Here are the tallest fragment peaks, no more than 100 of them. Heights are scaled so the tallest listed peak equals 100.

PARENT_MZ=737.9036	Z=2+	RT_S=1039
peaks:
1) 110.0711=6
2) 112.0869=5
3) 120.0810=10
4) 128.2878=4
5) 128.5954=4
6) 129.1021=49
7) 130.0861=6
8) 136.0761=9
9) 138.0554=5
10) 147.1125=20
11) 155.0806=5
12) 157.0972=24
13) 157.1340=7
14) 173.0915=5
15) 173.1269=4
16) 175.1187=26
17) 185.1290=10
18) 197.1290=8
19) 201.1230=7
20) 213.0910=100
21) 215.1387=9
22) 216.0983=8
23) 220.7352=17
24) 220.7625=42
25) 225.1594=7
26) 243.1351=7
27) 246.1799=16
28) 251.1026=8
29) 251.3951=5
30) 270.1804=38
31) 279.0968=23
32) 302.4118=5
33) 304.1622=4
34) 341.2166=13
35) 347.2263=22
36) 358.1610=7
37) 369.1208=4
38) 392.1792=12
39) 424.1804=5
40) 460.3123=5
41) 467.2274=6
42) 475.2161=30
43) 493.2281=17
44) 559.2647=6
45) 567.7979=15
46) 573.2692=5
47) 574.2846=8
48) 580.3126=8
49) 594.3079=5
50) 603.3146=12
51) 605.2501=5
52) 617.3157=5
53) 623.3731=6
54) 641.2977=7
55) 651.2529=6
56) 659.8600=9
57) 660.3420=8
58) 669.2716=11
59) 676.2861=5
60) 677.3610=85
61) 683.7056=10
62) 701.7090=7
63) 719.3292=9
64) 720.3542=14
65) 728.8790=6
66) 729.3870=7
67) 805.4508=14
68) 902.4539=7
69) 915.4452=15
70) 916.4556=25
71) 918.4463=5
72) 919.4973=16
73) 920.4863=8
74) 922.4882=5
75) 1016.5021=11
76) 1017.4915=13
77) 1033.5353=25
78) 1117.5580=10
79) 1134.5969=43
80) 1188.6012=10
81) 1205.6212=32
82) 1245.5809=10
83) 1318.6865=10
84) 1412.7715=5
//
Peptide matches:
  GVLATNNKPLYER 99%
Modifications: none
Theoretical neutral mass: 1473.7940 Da
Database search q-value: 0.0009
Source protein: Cystathionine gamma-lyase (CYS3, P31373)
Neutral mass: 1473.793 Da
Cleavage: one end was not made by the enzyme
Marked peaks:
  112.0869 imm. R-NH3
  129.1021 a2
  136.0761 imm. Y
  155.0806 internal AT-H2O
  157.0972 b2
  157.1340 internal LA-CO
  173.0915 internal AT
  175.1187 y1
  185.1290 internal LA
  216.0983 internal TN
  270.1804 b3
  304.1622 y2
  341.2166 b4
  467.2274 y3
  567.7979 y9 2+
  580.3126 y4
  594.3079 y10-H2O 2+
  603.3146 y10 2+
  659.8600 y11 2+
  660.3420 y5-NH3
  677.3610 y5
  729.3870 precursor-NH3 2+
  805.4508 y6
  919.4973 y7
  1016.5021 y8-NH3
  1033.5353 y8
  1117.5580 y9-NH3
  1134.5969 y9
  1188.6012 y10-NH3
  1205.6212 y10
  1318.6865 y11

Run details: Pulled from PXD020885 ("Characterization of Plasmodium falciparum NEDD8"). Organism(s): Saccharomyces cerevisiae. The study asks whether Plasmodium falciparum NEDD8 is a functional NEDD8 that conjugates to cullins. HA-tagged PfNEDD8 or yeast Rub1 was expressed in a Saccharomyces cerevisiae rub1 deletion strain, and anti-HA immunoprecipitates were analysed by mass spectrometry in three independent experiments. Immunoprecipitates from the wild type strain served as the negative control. Sample details: strain: BY4741; material: anti-HA immunoprecipitate of cell lysate; genotype: rub1 deletion expressing HA-tagged P. falciparum NEDD8; treatment: anti-HA immunoprecipitation; medium: YPD; extract: in-gel tryptic digest. The digesting enzyme was trypsin. How were the spectra acquired? On Q Exactive HF, using HCD.